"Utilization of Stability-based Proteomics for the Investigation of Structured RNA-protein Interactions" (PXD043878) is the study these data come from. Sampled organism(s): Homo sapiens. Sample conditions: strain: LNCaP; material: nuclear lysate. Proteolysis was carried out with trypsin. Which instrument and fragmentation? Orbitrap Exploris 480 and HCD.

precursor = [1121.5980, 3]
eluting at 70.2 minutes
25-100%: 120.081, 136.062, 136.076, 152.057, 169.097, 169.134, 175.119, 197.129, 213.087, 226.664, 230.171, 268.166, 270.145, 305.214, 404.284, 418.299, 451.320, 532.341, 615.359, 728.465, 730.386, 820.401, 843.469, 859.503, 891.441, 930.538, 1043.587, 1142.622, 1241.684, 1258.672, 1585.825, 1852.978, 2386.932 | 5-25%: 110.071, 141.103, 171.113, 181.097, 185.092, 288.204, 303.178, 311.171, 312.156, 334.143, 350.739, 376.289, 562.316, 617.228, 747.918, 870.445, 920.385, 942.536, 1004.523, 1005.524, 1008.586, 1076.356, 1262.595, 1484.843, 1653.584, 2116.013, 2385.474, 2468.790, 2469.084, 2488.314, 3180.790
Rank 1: [TMTpro]-VQPVMAPDVPATPVAPTESQTVLDALQQR
Conf.: 99%
Close rivals: nothing close
Modifications: a TMTpro tag on the N-terminus | Molecular formula: C141[13C]7H245N37[15N]2O47S | Mass error: -4.6 ppm | Explained intensity: 63% | Bond coverage: 17 of 28 | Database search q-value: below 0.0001 | From protein: Coiled-coil and C2 domain-containing protein 1B (CC2D1B, Q5T0F9) | Species: Homo sapiens | Order not shown by the fragments: P3-V4, P7-D8, P10-T12, P13-A15, P16-E18, S19-Q20, A25-Q27
Fragment assignments: 532.34 is b2 | 175.12 is y1 | 930.54 is b6 | 404.28 is b1 | 728.47 is b4 | 213.09 is PD internal | 1585.83 is y14 | 615.36 is y5 | 859.50 is b5 | 305.21 is intact tag | 169.10 is AP internal | 169.13 is PV-CO internal | 270.15 is PAT internal | 197.13 is PV internal | 1043.59 is y9 | 843.47 is y7 | 268.17 is VPA internal | 730.39 is y6 | 1142.62 is b8 | 1241.68 is b9 | 1852.98 is y17 | 1258.67 is y11 | 942.54 is y8 | 141.10 is AP-CO internal | 171.11 is VA internal | 185.09 is PD-CO internal | 376.29 is a1 | 303.18 is y2 | 1004.52 is y19-NH3^2+ | 312.16 is PDV internal